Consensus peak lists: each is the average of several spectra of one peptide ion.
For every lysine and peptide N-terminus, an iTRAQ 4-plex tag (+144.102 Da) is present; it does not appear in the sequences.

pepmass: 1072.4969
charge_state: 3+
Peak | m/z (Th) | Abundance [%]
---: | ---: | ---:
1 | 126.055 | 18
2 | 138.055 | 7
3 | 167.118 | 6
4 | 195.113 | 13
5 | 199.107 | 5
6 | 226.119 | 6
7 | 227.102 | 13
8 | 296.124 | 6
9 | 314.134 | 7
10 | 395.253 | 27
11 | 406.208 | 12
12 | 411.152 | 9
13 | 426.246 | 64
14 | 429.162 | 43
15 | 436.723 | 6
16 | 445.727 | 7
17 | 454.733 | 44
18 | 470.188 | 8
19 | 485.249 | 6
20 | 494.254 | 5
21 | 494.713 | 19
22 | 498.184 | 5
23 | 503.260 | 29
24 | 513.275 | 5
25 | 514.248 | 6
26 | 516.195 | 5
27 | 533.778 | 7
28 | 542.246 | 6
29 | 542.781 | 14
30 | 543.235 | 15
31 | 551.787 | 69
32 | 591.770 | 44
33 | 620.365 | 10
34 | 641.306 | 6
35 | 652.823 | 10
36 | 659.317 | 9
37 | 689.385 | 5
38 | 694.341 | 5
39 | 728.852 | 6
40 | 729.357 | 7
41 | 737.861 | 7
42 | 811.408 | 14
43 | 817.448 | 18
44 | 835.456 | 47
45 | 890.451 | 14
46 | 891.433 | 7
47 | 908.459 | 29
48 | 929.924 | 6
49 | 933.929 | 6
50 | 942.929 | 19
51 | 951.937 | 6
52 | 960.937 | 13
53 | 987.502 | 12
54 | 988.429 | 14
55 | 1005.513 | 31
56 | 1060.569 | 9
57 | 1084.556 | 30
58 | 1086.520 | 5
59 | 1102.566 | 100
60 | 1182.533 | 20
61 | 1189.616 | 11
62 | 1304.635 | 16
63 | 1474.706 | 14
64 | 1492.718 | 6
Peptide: IHPQSQPQEDT[Phospho]SPESDIPPPPNSSPPGR (40%); IHPQSQPQEDTS[Phospho]PESDIPPPPNSSPPGR (35%); IHPQSQPQEDTSPES[Phospho]DIPPPPNSSPPGR (25%)
Same sequence; the site is what is uncertain.
From protein: Neutrophil cytosol factor 2 (Ncf2, O70145); Residues: 301-328
Peaks accounted for for the first candidate:
int(PP-28): 167.118
int(PP): 195.113
int(PE-28): 199.107
int(PQ): 226.119
int(PE): 227.102
int(SPE-18): 296.124
int(SPE): 314.134
b2: 395.253
y8^2: 406.208
y4: 426.246
int(PESD): 429.162
y9-18^2: 445.727
y9^2: 454.733
int(PQED): 470.188
y10-18^2: 494.254
y10^2: 503.260
y5: 513.275
int(PESDI): 542.246
y11-18^2: 542.781
y11^2: 551.787
b4: 620.365
b10^2: 652.823
b5-18: 689.385
b11-98^2: 694.341
b12-98^2: 737.861
y8: 811.408
b6-18: 817.448
b6: 835.456
y9-18: 890.451
y9-17: 891.433
y9: 908.459
b16-98^2: 951.937
y10-18: 987.502
y10: 1005.513
b8: 1060.569
y11-18: 1084.556
y11: 1102.566
b9: 1189.616
b10: 1304.635
b12-98: 1474.706

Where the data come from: Sample origin: Mus musculus. Precursor fragmentation: HCD.